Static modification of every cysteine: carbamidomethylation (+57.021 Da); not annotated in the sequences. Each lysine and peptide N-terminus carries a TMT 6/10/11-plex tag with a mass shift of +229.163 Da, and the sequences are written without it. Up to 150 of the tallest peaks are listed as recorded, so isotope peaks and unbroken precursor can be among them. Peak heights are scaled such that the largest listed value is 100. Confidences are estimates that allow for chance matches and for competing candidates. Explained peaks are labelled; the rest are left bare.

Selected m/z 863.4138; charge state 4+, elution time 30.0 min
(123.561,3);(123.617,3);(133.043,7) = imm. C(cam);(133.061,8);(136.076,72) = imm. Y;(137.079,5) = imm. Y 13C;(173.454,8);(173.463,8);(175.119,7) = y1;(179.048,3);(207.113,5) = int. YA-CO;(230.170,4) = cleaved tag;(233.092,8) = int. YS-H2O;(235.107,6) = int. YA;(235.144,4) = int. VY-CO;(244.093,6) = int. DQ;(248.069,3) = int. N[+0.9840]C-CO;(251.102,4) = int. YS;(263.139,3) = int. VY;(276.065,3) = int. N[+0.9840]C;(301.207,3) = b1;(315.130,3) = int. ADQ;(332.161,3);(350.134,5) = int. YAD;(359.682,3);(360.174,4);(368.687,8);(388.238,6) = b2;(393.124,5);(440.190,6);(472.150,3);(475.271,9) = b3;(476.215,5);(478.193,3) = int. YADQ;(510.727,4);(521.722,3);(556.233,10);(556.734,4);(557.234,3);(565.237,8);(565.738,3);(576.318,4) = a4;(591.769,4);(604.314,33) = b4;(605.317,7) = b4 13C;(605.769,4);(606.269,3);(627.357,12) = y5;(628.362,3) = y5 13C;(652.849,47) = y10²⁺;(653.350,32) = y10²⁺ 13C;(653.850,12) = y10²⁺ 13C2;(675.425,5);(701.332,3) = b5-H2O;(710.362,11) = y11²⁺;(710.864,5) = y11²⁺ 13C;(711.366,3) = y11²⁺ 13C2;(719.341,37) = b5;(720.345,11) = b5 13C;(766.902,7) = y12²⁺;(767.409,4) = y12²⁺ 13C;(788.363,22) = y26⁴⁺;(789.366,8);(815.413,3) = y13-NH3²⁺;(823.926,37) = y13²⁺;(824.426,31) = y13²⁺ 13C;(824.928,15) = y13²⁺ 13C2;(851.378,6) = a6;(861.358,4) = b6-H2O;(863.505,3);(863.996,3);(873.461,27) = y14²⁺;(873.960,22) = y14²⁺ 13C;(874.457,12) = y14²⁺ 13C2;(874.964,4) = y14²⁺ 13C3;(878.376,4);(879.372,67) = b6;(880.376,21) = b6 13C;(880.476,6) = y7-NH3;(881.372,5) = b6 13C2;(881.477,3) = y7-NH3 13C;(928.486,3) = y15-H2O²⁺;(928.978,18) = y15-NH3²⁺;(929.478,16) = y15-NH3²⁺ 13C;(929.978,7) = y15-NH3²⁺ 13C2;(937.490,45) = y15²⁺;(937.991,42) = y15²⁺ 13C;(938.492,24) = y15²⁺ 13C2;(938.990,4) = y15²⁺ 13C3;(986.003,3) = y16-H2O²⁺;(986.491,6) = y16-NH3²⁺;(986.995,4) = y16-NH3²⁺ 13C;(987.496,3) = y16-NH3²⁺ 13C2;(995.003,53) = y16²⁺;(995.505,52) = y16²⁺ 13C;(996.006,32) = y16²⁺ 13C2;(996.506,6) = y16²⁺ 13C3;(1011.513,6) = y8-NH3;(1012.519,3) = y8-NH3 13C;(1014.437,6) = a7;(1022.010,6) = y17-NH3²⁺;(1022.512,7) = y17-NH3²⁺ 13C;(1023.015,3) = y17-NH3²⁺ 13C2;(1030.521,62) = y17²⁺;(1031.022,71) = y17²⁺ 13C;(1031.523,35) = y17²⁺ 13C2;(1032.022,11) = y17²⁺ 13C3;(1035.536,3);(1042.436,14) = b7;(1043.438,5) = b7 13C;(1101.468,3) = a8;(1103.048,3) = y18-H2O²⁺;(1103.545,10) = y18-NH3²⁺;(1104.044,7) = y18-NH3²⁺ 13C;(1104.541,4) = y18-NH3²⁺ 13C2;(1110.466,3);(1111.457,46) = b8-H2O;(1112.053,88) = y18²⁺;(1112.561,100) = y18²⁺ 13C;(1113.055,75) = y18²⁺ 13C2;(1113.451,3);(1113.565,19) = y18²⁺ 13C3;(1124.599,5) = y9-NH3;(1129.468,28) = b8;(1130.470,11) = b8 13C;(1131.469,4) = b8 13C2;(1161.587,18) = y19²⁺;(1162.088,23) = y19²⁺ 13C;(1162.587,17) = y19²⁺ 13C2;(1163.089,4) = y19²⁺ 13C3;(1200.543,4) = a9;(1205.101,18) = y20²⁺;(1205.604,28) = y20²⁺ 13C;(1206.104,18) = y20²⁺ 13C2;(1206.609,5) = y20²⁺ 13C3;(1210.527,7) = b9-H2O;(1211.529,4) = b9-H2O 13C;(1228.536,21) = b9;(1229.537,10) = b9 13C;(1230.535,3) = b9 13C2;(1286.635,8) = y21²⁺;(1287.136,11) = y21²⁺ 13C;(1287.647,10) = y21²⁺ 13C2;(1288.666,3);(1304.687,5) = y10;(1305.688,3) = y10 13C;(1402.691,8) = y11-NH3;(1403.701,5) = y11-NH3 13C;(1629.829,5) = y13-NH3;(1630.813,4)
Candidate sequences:
- ASSEN[+0.9840]CYSVYADQVNIDYLMNRPQNLR (99%)
Modifications: deamidation on N5
Elemental formula: C144[13C]4H229N40[15N]O50S2
Intensity explained: 92%
Bond coverage: 19 of 26
Organism: Homo sapiens
Neutral mass: 3449.626 Da
Residues the ladder does not order: Y18-R22, P23-L26

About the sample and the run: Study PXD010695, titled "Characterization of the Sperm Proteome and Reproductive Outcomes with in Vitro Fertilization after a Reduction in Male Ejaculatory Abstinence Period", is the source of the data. The sample derives from Homo sapiens. Experimental condition: material: sperm from semen; clinical group: normal. The protease used was trypsin. Instrument: Orbitrap Fusion; fragmentation: HCD.